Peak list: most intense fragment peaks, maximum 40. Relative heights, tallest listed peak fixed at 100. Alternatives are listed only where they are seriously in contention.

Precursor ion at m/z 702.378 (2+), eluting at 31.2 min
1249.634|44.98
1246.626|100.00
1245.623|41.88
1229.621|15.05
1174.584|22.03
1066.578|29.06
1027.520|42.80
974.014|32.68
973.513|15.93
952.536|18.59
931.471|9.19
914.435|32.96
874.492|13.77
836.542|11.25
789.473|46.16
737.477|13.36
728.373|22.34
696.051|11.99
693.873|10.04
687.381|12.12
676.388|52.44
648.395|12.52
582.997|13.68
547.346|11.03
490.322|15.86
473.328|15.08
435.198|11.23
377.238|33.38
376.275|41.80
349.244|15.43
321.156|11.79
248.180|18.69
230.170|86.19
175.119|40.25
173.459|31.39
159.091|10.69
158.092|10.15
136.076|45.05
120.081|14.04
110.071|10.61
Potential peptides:
  [TMT6plex]-FLGELYNYR: 99%
Modifications: a TMT 6/10/11-plex tag on the N-terminus
Calculated monoisotopic mass: 1402.7448 Da
Protein match: Regulator of nonsense transcripts 2 (UPF2, Q9HAU5)
Location: 874-882
Protein's organism: Homo sapiens
Annotation: 175.119 = y1, 728.373 = y5, 914.435 = y7, 1027.520 = y8, 377.238 = b1, 490.322 = b2, 547.346 = b3, 676.388 = b4, 789.473 = b5, 952.536 = b6, 1066.578 = b7, 158.092 = y1-NH3, 321.156 = y2-NH3, 435.198 = y3-NH3, 349.244 = a1, 648.395 = a4, 693.873 = precursor-NH3^2, 120.081 = immonium F, 136.076 = immonium Y, 230.170 = whole tag

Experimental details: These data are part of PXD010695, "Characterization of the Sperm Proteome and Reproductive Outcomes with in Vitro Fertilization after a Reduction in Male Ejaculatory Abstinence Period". Sample source (organism): Homo sapiens. Experimental condition: material: sperm from semen; clinical group: normal. The peptides result from digestion with trypsin. Fragment spectra were generated by HCD and measured on Orbitrap Fusion.